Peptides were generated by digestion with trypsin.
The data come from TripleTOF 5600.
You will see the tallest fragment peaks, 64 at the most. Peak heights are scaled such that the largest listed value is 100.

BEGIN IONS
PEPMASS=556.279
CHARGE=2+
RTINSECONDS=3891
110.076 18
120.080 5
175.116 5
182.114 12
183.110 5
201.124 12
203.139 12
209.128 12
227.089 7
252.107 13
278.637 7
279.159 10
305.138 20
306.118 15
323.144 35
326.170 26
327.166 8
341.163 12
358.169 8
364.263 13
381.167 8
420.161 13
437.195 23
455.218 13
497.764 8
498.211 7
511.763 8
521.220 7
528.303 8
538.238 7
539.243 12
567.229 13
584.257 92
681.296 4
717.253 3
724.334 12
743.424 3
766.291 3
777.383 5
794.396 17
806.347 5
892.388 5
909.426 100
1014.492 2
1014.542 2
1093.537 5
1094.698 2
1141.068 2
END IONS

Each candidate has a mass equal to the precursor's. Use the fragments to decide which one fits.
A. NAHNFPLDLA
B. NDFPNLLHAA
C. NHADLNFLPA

The answer is NAHNFPLDLA, option A.

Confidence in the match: 99%
Peaks accounted for: immonium F 120.080, y2+ 203.139, b3-H2O+ 305.138, b3-NH3+ 306.118, b3+ 323.144, internal-PLD 326.170, b6++ 341.163, b4-NH3+ 420.161, b4+ 437.195, b8++ 455.218, b9++ 511.763, y5+ 528.303, b5-NH3+ 567.229, b5+ 584.257, b7+ 794.396, b8-NH3+ 892.388, b8+ 909.426